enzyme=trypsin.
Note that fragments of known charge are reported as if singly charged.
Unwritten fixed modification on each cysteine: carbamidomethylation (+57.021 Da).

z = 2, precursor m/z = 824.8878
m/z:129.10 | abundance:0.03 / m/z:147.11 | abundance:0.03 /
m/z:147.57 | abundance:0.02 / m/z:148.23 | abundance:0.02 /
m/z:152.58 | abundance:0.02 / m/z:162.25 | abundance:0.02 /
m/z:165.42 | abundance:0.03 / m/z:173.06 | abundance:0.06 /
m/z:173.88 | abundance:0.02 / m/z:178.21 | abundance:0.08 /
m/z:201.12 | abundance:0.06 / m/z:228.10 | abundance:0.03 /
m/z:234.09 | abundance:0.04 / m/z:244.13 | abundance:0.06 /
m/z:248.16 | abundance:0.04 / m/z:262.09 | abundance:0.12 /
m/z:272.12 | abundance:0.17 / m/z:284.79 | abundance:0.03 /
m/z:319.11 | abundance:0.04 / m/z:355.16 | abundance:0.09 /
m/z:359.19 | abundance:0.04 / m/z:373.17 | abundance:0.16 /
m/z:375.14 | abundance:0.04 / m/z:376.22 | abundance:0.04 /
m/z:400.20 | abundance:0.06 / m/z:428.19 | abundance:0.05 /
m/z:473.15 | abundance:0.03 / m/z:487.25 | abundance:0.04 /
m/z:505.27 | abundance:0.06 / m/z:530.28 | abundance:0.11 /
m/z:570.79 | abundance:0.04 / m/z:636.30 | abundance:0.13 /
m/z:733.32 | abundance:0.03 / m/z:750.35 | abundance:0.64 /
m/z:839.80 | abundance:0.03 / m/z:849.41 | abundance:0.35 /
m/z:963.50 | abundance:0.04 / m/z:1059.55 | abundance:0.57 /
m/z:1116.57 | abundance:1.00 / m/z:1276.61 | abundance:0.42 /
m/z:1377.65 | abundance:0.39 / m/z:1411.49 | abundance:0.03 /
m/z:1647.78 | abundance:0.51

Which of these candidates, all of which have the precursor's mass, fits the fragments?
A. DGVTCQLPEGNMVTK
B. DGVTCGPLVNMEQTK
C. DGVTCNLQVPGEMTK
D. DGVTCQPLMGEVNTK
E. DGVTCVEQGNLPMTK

Choice B (DGVTCGPLVNMEQTK). b and y ions matched: 8 for A, 15 for B, 8 for C, 8 for D and 8 for E.

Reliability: high
Interpreted peaks:
y(1)	147.11
y(2)	248.16
y(3)	376.22
y(4)	505.27
y(5)	636.30
y(6)	750.35
y(7)	849.41
y(9)	1059.55
y(9)^2	530.28
y(10)	1116.57
y(11)	1276.61
y(12)	1377.65
b(2)	173.06
b(3)	272.12
b(4)	373.17
y(1)-H2O	129.10
y(3)-NH3	359.19
y(4)-H2O	487.25
y(6)-NH3	733.32
b(4)-H2O	355.16
a(3)	244.13
int. VT	201.12
int. TC-CO	234.09
int. TC	262.09
int. TCG	319.11
int. NME	375.14